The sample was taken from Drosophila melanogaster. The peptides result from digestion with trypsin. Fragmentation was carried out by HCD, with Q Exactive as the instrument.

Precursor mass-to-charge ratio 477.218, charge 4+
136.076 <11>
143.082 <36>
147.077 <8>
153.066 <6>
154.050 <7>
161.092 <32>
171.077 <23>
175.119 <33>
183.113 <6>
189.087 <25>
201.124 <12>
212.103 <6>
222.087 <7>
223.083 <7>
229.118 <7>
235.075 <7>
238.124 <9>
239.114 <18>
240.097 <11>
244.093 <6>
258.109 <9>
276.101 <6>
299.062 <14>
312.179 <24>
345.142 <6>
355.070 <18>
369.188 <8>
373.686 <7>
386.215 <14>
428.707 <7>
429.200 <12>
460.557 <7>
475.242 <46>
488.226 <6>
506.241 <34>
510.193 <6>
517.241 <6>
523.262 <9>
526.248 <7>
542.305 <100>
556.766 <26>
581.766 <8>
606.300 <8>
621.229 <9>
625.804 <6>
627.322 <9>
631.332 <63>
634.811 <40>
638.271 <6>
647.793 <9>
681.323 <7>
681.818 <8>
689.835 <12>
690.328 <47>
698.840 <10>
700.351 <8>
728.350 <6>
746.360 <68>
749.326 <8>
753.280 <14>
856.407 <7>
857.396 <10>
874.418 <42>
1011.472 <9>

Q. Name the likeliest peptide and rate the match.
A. STSSM(ox)QGVTHQN(deam)GVYHR - almost certain, 99%

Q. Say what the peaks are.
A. y1 at 175.119 | y2 at 312.179 | y3 at 475.242 | y3 2+ at 238.124 | y5 at 631.332 | y6 at 746.360 | y6 2+ at 373.686 | y7 at 874.418 | y8 at 1011.472 | y8 2+ at 506.241 | y9 2+ at 556.766 | y10 2+ at 606.300 | y11 2+ at 634.811 | y12 2+ at 698.840 | b2 at 189.087 | b12 2+ at 638.271 | y7-NH3 at 857.396 | y7-NH3 2+ at 429.200 | y11-H2O 2+ at 625.804 | y12-H2O 2+ at 689.835 | y12-NH3 2+ at 690.328 | b2-H2O at 171.077 | b3-H2O at 258.109 | b4-H2O at 345.142 | a2 at 161.092 | int(VT-H2O) at 183.113 | int(VT) at 201.124 | int(SM(ox)) at 235.075 | int(TH) at 239.114 | int(QN(deam)) at 244.093 | int(M(ox)Q) at 276.101 | imm. Y at 136.076

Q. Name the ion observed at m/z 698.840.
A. Peak m/z 698.840 -> y12 2+: the last 12 residues (QGVTHQNGVYHR), charge 2+.

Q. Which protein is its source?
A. Hemolectin (Hml, Q9U5D0), residues 402 to 418.

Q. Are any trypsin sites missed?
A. No site was missed.